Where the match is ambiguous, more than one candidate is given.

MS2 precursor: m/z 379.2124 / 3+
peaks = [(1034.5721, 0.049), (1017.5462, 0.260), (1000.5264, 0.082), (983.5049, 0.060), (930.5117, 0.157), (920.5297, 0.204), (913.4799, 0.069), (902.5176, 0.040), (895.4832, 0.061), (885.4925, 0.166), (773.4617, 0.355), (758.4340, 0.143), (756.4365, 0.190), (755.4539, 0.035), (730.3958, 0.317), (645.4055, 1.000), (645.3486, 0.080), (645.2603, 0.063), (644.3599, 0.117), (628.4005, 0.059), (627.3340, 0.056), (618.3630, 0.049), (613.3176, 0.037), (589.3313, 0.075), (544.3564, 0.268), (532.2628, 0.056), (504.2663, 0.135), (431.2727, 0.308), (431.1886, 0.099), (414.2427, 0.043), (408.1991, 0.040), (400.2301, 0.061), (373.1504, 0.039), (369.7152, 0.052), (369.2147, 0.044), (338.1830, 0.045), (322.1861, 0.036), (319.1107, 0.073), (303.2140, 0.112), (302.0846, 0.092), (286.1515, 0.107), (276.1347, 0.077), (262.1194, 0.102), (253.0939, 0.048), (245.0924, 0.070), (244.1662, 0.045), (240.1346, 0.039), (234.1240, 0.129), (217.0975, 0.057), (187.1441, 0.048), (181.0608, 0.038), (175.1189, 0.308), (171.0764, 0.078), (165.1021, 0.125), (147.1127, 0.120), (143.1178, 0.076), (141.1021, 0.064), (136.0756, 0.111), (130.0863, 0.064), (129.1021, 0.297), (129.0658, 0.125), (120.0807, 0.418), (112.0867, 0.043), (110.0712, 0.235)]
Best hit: TNFQTIQKR
Confidence: confident, 99%
Next best: nothing close
Molecular formula: C49H82N16O15
Calculated monoisotopic mass: 1134.6146 Da
Mass error: +0.7 ppm
Share of listed intensity explained: 49%
Bonds covered: 8 of 8
Measured neutral mass: 1134.615 Da
Termini: one end was not made by the enzyme
Order not fixed by the main ion series: none
Fragment ions:
112.0867  imm. R-NH3
120.0807  imm. F
175.1189  y1
234.1240  internal NF-CO
262.1194  internal NF
276.1347  internal FQ
303.2140  y2
414.2427  y3-NH3
431.2727  y3
544.3564  y4
645.4055  y5
755.4539  y6-H2O
756.4365  y6-NH3
773.4617  y6
902.5176  y7-H2O
920.5297  y7
1017.5462  y8-NH3
1034.5721  y8

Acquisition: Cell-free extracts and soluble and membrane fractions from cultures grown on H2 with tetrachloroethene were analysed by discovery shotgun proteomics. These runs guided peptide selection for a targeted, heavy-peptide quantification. Proteolysis: trypsin. Source instrument: Orbitrap Exploris 480.